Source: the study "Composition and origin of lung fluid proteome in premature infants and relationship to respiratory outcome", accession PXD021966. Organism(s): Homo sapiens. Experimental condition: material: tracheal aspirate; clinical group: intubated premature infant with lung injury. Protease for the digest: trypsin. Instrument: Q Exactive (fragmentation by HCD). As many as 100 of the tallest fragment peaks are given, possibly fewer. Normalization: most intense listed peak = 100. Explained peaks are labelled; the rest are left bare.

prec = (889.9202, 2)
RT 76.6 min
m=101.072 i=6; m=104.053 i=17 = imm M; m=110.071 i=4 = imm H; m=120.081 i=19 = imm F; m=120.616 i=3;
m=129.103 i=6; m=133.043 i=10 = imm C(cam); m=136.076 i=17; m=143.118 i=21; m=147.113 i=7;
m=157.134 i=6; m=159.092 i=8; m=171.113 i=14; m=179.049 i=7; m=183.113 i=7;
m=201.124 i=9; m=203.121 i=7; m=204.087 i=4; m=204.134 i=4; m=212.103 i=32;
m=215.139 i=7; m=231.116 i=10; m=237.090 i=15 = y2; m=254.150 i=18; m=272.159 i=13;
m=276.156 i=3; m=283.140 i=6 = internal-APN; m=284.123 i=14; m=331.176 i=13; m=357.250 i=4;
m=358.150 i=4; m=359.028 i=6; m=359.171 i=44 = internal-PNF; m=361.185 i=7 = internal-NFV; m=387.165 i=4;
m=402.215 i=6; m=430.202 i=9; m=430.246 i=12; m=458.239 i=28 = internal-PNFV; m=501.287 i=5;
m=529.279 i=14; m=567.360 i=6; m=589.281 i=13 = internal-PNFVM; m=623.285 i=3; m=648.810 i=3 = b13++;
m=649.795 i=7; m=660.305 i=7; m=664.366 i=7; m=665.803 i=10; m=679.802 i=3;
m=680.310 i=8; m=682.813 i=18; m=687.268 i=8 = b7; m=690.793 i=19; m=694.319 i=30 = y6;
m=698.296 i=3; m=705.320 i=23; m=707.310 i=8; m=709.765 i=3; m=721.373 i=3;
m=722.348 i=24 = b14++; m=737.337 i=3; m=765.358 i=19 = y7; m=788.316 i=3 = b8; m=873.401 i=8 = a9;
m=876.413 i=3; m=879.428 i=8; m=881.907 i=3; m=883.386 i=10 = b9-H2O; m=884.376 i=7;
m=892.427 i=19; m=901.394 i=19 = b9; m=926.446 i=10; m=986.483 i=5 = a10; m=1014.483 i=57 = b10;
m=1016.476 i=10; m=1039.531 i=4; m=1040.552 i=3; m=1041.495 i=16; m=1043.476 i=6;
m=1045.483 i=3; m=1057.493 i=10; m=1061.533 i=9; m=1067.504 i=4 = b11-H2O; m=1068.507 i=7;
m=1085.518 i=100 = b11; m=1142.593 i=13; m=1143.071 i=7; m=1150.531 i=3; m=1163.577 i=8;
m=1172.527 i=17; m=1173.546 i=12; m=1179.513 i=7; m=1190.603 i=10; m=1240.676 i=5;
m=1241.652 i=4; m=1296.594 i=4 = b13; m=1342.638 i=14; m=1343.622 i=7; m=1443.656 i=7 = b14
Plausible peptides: {"GGHFC(+57.02)GATLIAPNFVMS": "almost certain, 99%"}
Mass error: -1.2 ppm
Share of listed intensity explained: 41%
Bonds covered: 8 of 16
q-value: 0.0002
Protein match: Neutrophil elastase (ELANE, P08246)
Order not fixed by the main ion series: G1-A7, P12-N13, M16-S17